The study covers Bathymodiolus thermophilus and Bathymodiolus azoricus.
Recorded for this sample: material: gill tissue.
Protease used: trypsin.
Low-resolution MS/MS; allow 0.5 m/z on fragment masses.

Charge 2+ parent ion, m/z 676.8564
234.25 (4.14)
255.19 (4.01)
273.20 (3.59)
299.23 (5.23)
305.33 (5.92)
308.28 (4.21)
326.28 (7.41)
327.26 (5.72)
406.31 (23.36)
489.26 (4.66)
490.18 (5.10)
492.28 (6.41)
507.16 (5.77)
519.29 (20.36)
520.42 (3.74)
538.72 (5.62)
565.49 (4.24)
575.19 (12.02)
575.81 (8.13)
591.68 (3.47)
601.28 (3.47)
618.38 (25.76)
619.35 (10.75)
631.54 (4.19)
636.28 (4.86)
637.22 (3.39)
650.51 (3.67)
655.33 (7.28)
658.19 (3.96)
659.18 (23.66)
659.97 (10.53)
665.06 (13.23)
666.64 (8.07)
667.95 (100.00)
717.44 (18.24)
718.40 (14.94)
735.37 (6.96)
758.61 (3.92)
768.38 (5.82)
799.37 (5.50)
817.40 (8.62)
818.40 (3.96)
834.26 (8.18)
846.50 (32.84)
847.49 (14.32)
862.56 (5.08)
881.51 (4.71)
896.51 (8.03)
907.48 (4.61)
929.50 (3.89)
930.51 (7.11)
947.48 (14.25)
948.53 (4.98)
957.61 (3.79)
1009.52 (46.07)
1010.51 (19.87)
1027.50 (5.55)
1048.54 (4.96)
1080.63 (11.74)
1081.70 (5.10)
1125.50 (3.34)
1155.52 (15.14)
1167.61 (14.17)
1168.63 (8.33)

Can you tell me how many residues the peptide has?
13 residues.

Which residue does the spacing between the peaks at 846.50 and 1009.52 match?
The spacing of 163.02 matches tyrosine (Y), whose residue mass is 163.06.

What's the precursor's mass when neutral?
That works out to 1351.698 Da: (m/z − 1.00728) × 2.

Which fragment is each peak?
* 234.25 = y2 +SK
* 406.31 = y4 +TA
* 519.29 = y5 +I
* 618.38 = y6 +V
* 717.44 = y7 +V
* 846.50 = y8 +E
* 1009.52 = y9 +Y
* 1080.63 = y10 +A
* 1167.61 = y11 +S
* 273.20 = b3 +ANS
* 507.16 = b5 +AY
* 636.28 = b6 +E
* 735.37 = b7 +V
* 834.26 = b8 +V
* 947.48 = b9 +I
* 1048.54 = b10 +T
* 601.28 = y6-NH3
* 255.19 = b3-H2O
* 326.28 = b4-H2O
* 489.26 = b5-H2O
* 490.18 = b5-NH3
* 817.40 = b8-NH3
* 929.50 = b9-H2O
* 930.51 = b9-NH3
* 667.95 = precursor-H2O^2
* 520.42 = y5+i
* 619.35 = y6+i
* 818.40 = b8-NH3+i
* 847.49 = y8+i
* 948.53 = b9+i
* 1010.51 = y9+i
* 1081.70 = y10+i
* 1168.63 = y11+i

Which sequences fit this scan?
1. ANSAYEVVITASK (confidence 0.99)

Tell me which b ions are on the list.
b3, b5, b6, b7, b8, b9 and b10.

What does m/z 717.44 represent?
m/z 717.44 is identified as y7, representing the last 7 residues (VVITASK), charge 1+.